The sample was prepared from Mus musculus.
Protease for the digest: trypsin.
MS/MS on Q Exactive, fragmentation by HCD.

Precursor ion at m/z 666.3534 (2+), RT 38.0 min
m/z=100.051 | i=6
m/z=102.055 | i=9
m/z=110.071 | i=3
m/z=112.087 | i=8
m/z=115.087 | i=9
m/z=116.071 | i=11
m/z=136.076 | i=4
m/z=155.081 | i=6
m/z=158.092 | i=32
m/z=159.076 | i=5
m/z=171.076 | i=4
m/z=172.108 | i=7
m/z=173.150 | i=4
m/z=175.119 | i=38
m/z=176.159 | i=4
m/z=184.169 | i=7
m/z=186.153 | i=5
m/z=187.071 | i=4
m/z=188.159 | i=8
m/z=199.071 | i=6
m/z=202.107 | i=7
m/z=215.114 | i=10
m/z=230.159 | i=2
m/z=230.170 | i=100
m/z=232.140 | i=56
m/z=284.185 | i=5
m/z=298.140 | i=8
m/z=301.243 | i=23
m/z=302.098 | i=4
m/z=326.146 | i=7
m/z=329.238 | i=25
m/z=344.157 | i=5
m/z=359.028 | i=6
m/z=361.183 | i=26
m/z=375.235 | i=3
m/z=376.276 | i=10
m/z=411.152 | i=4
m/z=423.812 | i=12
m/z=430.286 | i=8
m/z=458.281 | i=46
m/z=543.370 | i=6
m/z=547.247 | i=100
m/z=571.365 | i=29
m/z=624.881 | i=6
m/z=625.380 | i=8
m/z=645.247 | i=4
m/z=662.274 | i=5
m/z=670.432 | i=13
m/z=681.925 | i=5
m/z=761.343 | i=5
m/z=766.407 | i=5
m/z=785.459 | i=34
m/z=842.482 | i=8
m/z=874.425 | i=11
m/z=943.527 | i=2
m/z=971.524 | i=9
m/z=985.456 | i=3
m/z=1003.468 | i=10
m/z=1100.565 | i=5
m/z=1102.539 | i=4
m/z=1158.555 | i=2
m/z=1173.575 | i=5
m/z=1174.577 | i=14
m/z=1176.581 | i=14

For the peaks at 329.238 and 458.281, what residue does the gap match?
Difference 129.043, in line with glutamate (E) (residue mass 129.043).

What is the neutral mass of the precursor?
1330.692 Da, from (m/z − 1.00728) × 2.

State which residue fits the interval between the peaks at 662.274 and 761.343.
The step is 99.069; valine (V) has residue mass 99.068 and matches it.

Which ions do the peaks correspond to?
175.119: y1 +R
232.140: y2 +G
361.183: y3 +E
547.247: y5 +GE
662.274: y6 +D
761.343: y7 +V
874.425: y8 +L
1003.468: y9 +E
329.238: b1 +(+229.16)-V
458.281: b2 +E
571.365: b3 +L
670.432: b4 +V
785.459: b5 +D
842.482: b6 +G
971.524: b7 +E
1100.565: b8 +E
158.092: y1-NH3
215.114: y2-NH3
344.157: y3-NH3
645.247: y6-NH3
985.456: y9-H2O
301.243: a1
430.286: a2
543.370: a3
943.527: a7
159.076: GE-CO internal
187.071: GE internal
302.098: DGE internal
102.055: E immonium
112.087: R-NH3 immonium
230.170: tag ion

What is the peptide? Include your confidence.
(+229.16)-VELVDGEEGR, 0.99

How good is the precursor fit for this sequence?
Error -0.7 ppm vs. calculated m/z 666.3539.